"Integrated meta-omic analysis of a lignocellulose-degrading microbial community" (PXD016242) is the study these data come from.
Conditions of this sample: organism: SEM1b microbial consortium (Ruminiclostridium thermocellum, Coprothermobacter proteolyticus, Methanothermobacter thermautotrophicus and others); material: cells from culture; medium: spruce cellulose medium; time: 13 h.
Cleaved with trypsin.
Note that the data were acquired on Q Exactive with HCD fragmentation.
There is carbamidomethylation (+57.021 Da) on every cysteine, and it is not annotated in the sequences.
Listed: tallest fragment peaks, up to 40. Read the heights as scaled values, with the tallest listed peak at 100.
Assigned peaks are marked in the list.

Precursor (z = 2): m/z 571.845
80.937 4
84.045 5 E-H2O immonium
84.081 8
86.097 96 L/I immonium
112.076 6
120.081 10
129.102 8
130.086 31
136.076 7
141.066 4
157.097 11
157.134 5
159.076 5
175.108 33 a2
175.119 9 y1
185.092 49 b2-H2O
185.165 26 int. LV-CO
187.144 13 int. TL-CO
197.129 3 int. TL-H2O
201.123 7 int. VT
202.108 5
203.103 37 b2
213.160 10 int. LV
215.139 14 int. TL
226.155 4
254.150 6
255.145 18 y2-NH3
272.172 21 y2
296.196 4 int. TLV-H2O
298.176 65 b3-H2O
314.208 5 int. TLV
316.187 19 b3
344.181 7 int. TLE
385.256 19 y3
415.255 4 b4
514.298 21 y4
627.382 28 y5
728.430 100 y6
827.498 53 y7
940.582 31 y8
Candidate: TTLVTLEIPR
Conf.: secure
Runners-up: -
PTMs: none | Explained intensity: 86% | Backbone bonds with an ion: 8 of 9 | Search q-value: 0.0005 | Order not fixed by the main ion series: none